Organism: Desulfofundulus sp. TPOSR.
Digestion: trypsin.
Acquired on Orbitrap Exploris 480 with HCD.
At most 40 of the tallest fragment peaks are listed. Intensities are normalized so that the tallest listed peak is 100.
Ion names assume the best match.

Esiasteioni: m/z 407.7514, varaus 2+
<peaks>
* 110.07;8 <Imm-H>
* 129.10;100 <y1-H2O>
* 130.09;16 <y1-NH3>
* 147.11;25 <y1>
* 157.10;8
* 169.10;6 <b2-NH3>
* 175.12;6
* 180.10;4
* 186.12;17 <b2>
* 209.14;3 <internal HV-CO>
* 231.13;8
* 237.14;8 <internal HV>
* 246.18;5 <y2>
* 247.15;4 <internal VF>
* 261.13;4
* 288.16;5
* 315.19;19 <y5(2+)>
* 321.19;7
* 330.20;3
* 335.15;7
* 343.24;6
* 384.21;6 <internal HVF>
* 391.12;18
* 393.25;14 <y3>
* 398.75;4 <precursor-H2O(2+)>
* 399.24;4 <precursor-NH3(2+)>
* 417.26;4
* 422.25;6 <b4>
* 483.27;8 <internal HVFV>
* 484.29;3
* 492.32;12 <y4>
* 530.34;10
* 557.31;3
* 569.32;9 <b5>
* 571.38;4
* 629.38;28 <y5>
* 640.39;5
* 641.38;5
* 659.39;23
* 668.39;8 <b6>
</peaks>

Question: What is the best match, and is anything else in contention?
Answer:
#1 GKHVFVK (prob. 99%)

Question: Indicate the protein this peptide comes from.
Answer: 7-carboxy-7-deazaguanine synthase (queE, A0A1M6DGC1, Desulfofundulus thermosubterraneus), residues 167 to 173.